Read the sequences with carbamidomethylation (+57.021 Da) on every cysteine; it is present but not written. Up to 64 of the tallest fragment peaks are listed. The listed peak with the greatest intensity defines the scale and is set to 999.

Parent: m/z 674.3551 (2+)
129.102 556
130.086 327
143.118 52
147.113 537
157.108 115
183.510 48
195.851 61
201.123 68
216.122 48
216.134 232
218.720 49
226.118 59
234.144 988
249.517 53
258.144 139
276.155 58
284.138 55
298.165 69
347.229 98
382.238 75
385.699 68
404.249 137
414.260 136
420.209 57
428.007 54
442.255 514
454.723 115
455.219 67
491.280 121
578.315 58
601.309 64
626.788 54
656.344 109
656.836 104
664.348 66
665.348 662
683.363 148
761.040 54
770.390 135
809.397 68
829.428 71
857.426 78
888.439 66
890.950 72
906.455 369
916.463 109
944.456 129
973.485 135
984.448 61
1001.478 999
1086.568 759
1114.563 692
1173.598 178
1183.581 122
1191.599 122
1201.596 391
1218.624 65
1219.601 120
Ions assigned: 147.113 [y1], 234.144 [y2], 347.229 [y3], 404.249 [y4], 491.280 [y5], 578.315 [y6], 665.348 [y7], 809.397 [y9], 906.455 [y10], 1191.599 [y12], 442.255 [b3], 683.363 [b6], 770.390 [b7], 385.699 [b7^2], 857.426 [b8], 944.456 [b9], 1001.478 [b10], 1114.563 [b11], 1201.596 [b12], 129.102 [y1-H2O], 130.086 [y1-NH3], 216.134 [y2-H2O], 888.439 [y10-H2O], 1173.598 [y12-H2O], 420.209 [b8-H2O^2], 984.448 [b10-NH3], 1183.581 [b12-H2O], 414.260 [a3], 829.428 [a8], 916.463 [a9], 973.485 [a10], 1086.568 [a11], 201.123 [internal-LS], 258.144 [internal-SGL]
What it could be:
* RWVPSGSSSGLSK - high, 99%
Modifications: none | Calculated monoisotopic mass: 1346.6943 Da | Precursor error: +1.0 ppm | Share of listed intensity explained: 85% | Bonds covered: 10 of 12 | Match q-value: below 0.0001 | Taxon: Trichoplusia ni | Observed mass: 1346.696 Da

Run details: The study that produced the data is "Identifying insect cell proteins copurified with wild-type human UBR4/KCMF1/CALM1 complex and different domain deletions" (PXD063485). Taxon: Trichoplusia ni. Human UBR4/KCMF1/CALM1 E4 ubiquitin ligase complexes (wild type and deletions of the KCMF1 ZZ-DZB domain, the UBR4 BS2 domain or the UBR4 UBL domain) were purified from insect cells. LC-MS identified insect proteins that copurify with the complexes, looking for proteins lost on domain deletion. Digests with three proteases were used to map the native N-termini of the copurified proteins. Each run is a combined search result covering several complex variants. Experimental condition: strain: High Five cells; material: purified recombinant human UBR4/KCMF1/CALM1 complex with copurified insect proteins; extract: HisTrap affinity and size-exclusion purification. The protease here was trypsin. Acquired on Orbitrap Exploris 480 with HCD.